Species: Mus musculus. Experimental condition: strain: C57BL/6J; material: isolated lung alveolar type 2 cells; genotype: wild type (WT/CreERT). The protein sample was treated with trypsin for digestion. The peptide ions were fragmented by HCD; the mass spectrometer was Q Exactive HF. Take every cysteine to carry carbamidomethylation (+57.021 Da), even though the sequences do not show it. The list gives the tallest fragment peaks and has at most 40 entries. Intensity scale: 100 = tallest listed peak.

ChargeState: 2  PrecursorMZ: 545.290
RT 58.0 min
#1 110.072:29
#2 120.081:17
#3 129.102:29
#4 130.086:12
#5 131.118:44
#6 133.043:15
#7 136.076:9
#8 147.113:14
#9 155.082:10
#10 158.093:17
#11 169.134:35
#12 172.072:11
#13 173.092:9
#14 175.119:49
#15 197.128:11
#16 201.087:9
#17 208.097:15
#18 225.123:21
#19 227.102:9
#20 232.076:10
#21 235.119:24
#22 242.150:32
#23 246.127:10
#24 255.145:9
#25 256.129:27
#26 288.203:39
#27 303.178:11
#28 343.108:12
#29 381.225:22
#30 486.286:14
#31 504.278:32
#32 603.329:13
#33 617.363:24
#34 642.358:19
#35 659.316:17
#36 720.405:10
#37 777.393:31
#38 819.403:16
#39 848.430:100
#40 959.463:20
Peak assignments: 175.119 [y1 +R]; 288.203 [y2 +L]; 504.278 [y4 +SE]; 617.363 [y5 +I]; 777.393 [y6 +C]; 848.430 [y7 +A]; 242.150 [b2 +LQ]; 158.093 [y1-NH3]; 959.463 [y8-NH3]; 225.123 [b2-NH3]; 232.076 [internal AC]; 133.043 [C(cam) immonium]
Best match: LQACISELR 99%
Formula: C45H80N14O15S | Calculated monoisotopic mass: 1088.5648 Da | Bond coverage: 6 of 8 | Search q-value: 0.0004 | Source protein: Meiosis 1 arrest protein (M1ap, Q9Z0E1) | Position in protein: 89-97 | Order taken from the database: L1-Q2, S6-E7